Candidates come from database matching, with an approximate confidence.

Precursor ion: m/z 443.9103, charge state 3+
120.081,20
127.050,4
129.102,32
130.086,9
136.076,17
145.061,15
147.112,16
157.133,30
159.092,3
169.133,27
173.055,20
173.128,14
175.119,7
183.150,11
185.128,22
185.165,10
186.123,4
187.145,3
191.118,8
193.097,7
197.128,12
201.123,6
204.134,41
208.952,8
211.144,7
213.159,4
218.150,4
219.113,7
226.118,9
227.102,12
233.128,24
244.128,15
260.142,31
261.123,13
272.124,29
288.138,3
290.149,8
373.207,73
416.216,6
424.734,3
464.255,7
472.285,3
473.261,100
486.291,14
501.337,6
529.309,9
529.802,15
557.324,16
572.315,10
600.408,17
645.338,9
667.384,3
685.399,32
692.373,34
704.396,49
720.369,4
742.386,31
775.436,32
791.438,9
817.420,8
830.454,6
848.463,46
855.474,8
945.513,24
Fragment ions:
129.10: y1-H2O
130.09: y1-NH3
136.08: Y immonium
145.06: a2
147.11: y1
173.06: b2
186.12: y2-H2O
204.13: y2
244.13: a3
272.12: b3
416.22: y4
424.73: y7(2+)
464.26: b5-H2O
473.26: y8(2+)
529.80: y9(2+)
572.32: y5
667.38: y6-H2O
685.40: y6
742.39: PYLRPD internal
830.45: y7-H2O
848.46: y7
945.51: y8
Proposed sequence: DGVLPYLRPDGK (confident, 99%)
Modified residues: none
Theoretical neutral mass: 1328.7089 Da
Precursor mass error: +0.2 ppm
Bonds covered: 9 of 11
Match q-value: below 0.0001
From protein: S-adenosylmethionine synthase (metK, A0A9R0NVA1)
Measured neutral mass: 1328.709 Da
Residues the ladder does not order: D1-G2, P9-D10
Likely interfering peptide: IAFALPEK [z=2] - b2 185.13, y3 373.21, y4 486.29, y6 704.40, y7 775.44

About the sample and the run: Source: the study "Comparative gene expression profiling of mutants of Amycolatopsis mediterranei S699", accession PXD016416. Organism(s): Amycolatopsis mediterranei S699. The sample: material: cells. Proteins were subjected to digestion with trypsin. Tandem mass spectra were obtained on Q Exactive.